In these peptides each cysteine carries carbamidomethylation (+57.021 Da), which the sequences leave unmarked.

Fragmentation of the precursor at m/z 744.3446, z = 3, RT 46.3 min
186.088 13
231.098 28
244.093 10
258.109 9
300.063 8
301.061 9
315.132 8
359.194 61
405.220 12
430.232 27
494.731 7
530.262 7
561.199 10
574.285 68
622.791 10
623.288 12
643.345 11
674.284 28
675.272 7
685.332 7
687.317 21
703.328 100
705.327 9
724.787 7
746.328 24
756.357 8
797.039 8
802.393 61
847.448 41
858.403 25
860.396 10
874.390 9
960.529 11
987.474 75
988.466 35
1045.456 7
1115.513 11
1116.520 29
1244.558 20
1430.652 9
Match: AGDMGELALEGAEGQVEGSAPDK
Reliability: secure, 99%
Modified residues: none; Monoisotopic mass: 2230.0060 Da; Matched intensity: 69%; Protein's organism: Homo sapiens; Order not shown by the fragments: A1-D3, M4-E6, A8-L9, G11-A12, G14-Q15, G18-S19, P21-K23
Fragment annotation: 186.088 = GQ internal; 244.093 = b3; 258.109 = EGA internal; 315.132 = EGQ internal; 359.194 = y3; 430.232 = y4; 561.199 = b6; 574.285 = y6; 622.791 = y13^2; 623.288 = y13^2 M+1; 674.284 = b7; 687.317 = y14^2; 703.328 = y7; 802.393 = y8; 858.403 = b9; 987.474 = y10; 1115.513 = b12; 1116.520 = y11; 1244.558 = b13

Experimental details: Biological source: Homo sapiens. Fragmentation: HCD.